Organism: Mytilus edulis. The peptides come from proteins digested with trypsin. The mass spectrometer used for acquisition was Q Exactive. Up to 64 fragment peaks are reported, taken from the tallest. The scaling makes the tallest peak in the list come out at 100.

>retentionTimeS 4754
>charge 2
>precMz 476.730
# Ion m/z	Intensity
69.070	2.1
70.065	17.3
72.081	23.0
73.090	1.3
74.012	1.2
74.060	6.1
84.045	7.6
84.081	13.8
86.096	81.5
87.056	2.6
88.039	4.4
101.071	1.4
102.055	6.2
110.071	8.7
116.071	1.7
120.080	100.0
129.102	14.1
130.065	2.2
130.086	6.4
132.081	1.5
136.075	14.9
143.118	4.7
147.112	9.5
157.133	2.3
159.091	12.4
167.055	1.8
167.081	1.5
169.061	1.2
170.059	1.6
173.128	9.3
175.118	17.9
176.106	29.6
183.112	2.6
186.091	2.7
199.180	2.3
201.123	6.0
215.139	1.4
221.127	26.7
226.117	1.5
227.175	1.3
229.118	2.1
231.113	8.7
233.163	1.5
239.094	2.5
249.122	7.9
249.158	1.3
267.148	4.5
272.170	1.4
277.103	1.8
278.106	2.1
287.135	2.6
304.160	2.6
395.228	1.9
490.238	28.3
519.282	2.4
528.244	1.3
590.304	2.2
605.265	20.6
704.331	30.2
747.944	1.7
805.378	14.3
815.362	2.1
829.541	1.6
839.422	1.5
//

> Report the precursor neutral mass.
951.445 Da, from (m/z − 1.00728) × 2.

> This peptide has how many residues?
It has 7 residues.

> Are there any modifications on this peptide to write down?
No, nothing to report.

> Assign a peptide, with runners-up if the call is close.
FTVDWER, very high, 99%

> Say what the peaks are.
{"72.081": "Imm-V", "74.060": "Imm-T", "84.045": "Imm-E-H2O", "88.039": "Imm-D", "102.055": "Imm-E", "120.080": "Imm-F", "159.091": "Imm-W", "173.128": "internal-TV-CO", "175.118": "y1", "183.112": "internal-TV-H2O", "201.123": "internal-TV", "221.127": "a2", "231.113": "b2-H2O", "249.122": "b2", "287.135": "y2-NH3", "304.160": "y2", "490.238": "y3", "605.265": "y4", "704.331": "y5", "805.378": "y6"}